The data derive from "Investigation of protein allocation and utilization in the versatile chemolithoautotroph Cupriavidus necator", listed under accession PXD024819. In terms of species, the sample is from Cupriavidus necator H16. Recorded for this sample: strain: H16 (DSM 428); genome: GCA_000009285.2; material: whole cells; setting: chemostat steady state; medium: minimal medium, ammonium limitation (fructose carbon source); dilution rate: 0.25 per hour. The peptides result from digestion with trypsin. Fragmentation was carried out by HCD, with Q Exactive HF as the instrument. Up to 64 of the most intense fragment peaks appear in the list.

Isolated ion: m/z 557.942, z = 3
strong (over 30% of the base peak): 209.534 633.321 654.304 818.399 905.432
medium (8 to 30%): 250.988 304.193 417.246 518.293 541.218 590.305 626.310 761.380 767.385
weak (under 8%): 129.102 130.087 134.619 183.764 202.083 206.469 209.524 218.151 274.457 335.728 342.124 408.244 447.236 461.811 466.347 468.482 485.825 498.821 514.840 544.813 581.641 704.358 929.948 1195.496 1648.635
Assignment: M(+15.99)GHAGALISGGADTAQAK
Estimated confidence: 0.99
Theoretical neutral mass: 1670.8046 Da; Explained intensity: 61%; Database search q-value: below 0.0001; Organism: Cupriavidus necator; Precursor neutral mass: 1670.804 Da
Ions assigned:
654.304  b7
905.432  y10
633.321  y6
818.399  y9
767.385  b8
761.380  y8
590.305  b7-CH4SO
541.218  b6
518.293  y5
417.246  y4
626.310  a7
202.083  int SGG
342.124  b3
704.358  y7
129.102  y1-H2O
218.151  y2
130.087  y1-NH3